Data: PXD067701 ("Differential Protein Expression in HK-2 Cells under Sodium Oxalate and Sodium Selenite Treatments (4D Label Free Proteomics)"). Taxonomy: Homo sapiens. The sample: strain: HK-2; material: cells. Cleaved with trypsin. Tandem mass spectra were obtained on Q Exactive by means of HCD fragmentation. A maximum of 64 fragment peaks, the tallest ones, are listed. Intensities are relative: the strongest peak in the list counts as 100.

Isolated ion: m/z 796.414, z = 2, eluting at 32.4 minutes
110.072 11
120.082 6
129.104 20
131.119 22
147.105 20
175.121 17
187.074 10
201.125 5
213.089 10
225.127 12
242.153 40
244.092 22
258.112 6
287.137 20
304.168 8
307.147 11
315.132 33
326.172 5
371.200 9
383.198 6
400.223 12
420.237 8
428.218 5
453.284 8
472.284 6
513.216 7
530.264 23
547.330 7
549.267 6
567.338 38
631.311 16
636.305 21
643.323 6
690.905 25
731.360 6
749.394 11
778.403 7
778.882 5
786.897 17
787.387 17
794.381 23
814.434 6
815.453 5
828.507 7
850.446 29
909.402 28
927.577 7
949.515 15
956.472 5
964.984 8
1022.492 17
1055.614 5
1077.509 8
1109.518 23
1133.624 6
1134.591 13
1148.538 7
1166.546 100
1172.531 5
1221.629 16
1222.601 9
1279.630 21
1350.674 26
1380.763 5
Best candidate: LQESGQVTISELC[+57.0215]K
Chance of being right: 99%
Mods: carbamidomethylation on C13; Chemical formula: C66H114N18O25S; Bond coverage: 9 of 13; From protein: E3 UFM1-protein ligase 1 (UFL1, O94874); Measured neutral mass: 1590.813 Da; Residues whose order the peaks leave open: L1-Q2, G5-Q6, S10-E11, C13-K14
Interpreted peaks: b2 242.153 | y7 850.446 | y12 1350.674 | y5 636.305 | y1-H2O 129.104 | y11 1221.629 | y8 949.515 | y10 1134.591 | b2-NH3 225.127 | y2 307.147 | y6 749.394 | b3 371.200 | y3 420.237 | y13-NH3++ 731.360